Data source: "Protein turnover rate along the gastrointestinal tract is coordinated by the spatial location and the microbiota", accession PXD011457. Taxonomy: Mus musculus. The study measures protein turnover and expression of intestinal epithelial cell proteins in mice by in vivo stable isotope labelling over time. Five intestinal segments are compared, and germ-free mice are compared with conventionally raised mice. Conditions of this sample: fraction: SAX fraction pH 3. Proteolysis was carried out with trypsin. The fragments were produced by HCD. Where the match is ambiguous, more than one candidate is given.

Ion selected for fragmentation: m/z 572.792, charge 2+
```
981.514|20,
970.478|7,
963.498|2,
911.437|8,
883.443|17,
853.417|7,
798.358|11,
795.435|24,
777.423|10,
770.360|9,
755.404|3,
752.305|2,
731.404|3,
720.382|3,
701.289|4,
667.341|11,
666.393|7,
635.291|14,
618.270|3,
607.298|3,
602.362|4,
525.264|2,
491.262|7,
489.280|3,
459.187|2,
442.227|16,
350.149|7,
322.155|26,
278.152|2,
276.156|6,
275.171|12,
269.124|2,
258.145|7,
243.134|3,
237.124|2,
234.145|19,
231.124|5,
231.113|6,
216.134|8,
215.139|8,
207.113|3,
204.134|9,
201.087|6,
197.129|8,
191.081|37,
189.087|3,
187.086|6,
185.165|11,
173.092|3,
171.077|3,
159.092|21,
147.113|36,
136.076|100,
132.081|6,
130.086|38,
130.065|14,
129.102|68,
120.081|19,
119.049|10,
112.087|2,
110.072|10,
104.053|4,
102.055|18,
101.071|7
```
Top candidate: YWERYLSK, confident
Calculated monoisotopic mass: 1143.5713 Da
Matched intensity: 63%
Bonds covered: 7 of 7
Source protein: Ubiquitin-like domain-containing CTD phosphatase 1 (Ublcp1, Q8BGR9)
Protein positions: 307-314
Measured neutral mass: 1143.569 Da
Residues the ladder does not order: none
Annotation:
```
981.514|20 (y7),
970.478|7 (n/a),
963.498|2 (y7-18),
911.437|8 (b6),
883.443|17 (a6),
853.417|7 (n/a),
798.358|11 (b5),
795.435|24 (y6),
777.423|10 (y6-18),
770.360|9 (a5),
755.404|3 (n/a),
752.305|2 (n/a),
731.404|3 (n/a),
720.382|3 (n/a),
701.289|4 (n/a),
667.341|11 (n/a),
666.393|7 (y5),
635.291|14 (b4),
618.270|3 (b4-17),
607.298|3 (a4),
602.362|4 (n/a),
525.264|2 (n/a),
491.262|7 (y7^2),
489.280|3 (n/a),
459.187|2 (n/a),
442.227|16 (n/a),
350.149|7 (b2),
322.155|26 (a2),
278.152|2 (n/a),
276.156|6 (n/a),
275.171|12 (n/a),
269.124|2 (n/a),
258.145|7 (n/a),
243.134|3 (n/a),
237.124|2 (n/a),
234.145|19 (y2),
231.124|5 (n/a),
231.113|6 (n/a),
216.134|8 (y2-18),
215.139|8 (n/a),
207.113|3 (n/a),
204.134|9 (n/a),
201.087|6 (n/a),
197.129|8 (n/a),
191.081|37 (n/a),
189.087|3 (n/a),
187.086|6 (n/a),
185.165|11 (n/a),
173.092|3 (n/a),
171.077|3 (n/a),
159.092|21 (W immonium),
147.113|36 (y1),
136.076|100 (Y immonium),
132.081|6 (n/a),
130.086|38 (y1-17),
130.065|14 (n/a),
129.102|68 (y1-18),
120.081|19 (n/a),
119.049|10 (n/a),
112.087|2 (R-17 immonium),
110.072|10 (n/a),
104.053|4 (n/a),
102.055|18 (E immonium),
101.071|7 (n/a)
```